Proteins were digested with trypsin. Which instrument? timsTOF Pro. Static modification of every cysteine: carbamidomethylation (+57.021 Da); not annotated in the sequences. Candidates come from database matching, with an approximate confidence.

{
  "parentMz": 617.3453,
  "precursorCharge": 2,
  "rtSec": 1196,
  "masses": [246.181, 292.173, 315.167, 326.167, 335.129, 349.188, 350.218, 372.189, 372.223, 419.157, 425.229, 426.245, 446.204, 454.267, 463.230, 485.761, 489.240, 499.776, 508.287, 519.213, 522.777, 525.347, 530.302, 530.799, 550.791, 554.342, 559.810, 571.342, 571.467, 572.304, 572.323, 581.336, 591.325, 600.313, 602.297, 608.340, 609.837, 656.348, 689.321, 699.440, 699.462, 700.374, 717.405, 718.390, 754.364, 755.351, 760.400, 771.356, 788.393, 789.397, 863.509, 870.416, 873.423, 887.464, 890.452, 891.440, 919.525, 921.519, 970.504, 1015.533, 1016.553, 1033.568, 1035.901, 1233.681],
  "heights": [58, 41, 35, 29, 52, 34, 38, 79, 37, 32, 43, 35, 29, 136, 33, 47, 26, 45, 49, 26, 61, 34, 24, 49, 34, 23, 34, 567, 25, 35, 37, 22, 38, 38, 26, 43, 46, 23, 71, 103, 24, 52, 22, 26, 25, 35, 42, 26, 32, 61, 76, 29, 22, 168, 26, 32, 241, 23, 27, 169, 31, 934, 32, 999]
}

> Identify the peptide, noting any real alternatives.
TVNGYKPEVVK
P(correct): 0.99
Competing matches: n/a

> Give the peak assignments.
246.181,y2
315.167,b3
349.188,internal-GYK
372.189,b4
454.267,internal-KPEV
463.230,internal-NGYK
508.287,y9-H2O++
571.342,y5
608.340,parent-H2O++
699.440,y6
760.400,b7
919.525,y8
970.504,b9-H2O
1033.568,y9
1233.681,parent

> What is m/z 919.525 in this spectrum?
The ion observed at m/z 919.525 is y8. It represents the last 8 residues (GYKPEVVK), charge 1+.